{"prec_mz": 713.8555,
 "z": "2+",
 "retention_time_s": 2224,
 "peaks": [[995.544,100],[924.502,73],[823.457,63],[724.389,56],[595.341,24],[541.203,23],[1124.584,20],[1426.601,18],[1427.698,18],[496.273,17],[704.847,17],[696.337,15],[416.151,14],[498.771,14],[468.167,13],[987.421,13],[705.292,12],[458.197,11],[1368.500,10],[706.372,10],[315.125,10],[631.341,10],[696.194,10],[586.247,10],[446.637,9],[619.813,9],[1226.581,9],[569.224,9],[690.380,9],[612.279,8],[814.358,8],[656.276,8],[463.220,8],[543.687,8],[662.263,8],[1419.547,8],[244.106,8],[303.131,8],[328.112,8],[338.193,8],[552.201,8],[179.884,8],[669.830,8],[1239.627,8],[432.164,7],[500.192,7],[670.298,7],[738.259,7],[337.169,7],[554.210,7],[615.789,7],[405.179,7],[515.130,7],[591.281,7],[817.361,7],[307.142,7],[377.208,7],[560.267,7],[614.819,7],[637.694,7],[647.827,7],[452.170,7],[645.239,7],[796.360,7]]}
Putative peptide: STNEATVEVYSVK
Estimated confidence: confident, 99%
PTMs: none | Elemental formula: C61H99N15O24 | Explained intensity: 47% | Residues the ladder does not order: S1-T2, Y10-K13
Fragment annotation:
303.131 b3
496.273 y4
586.247 b6-H2O
595.341 y5
619.813 y11++
704.847 prec-H2O++
706.372 y6-H2O
724.389 y6
814.358 b8-H2O
823.457 y7
924.502 y8
995.544 y9
1124.584 y10

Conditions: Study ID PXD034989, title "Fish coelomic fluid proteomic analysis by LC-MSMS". Digestion was done with trypsin. The data come from timsTOF Pro.